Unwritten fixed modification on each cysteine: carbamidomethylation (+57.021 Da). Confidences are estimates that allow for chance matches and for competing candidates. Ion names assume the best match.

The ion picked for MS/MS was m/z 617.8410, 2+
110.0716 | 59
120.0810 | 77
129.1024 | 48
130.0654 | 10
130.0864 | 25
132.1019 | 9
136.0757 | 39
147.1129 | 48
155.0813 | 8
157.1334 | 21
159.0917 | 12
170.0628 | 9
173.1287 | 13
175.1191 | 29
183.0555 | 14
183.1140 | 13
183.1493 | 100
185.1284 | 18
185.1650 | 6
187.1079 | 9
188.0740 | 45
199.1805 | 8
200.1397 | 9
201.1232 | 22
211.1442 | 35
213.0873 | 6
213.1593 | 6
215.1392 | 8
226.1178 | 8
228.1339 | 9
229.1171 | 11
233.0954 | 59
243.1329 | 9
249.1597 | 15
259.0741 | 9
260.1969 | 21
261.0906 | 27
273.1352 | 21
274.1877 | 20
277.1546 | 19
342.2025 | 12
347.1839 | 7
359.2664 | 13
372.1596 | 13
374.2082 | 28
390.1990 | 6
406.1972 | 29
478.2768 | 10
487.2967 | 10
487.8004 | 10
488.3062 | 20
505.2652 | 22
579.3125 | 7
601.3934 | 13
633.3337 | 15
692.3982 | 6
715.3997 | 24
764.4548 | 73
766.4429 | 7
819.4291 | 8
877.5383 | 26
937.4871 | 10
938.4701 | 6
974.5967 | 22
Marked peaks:
| m/z | ion |
|---|---|
| 147.1129 | y1 +K |
| 260.1969 | y2 +I |
| 359.2664 | y3 +V |
| 488.3062 | y4 +E |
| 601.3934 | y5 +L |
| 764.4548 | y6 +Y |
| 877.5383 | y7 +I |
| 974.5967 | y8 +P |
| 487.8004 | y8^2 |
| 261.0906 | b2 +ME |
| 129.1024 | y1-H2O |
| 130.0864 | y1-NH3 |
| 233.0954 | a2 |
| 342.2025 | int LEV |
| 374.2082 | int PIY |
| 406.1972 | int YLE |
| 505.2652 | int YLEV |
| 715.3997 | int PIYLEV |
| 136.0757 | Imm-Y |
Ranking:
* MEPIYLEVIK (99%)
Chemical formula: C58H95N11O16S | Explained intensity: 42% | Bonds covered: 8 of 9 | Precursor neutral mass: 1233.667 Da

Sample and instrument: Species in the dataset: Spodoptera frugiperda and Trichoplusia ni. Experimental condition: strain: Sf21; material: cells; extract: tryptic peptides, high pH reversed-phase prefractionated; method: MaxQuant Andromeda peak list, HCD FTMS. Peptides were produced with trypsin as the protease. Multiply charged fragments may be listed at their singly charged m/z, since the data were charge-deconvoluted.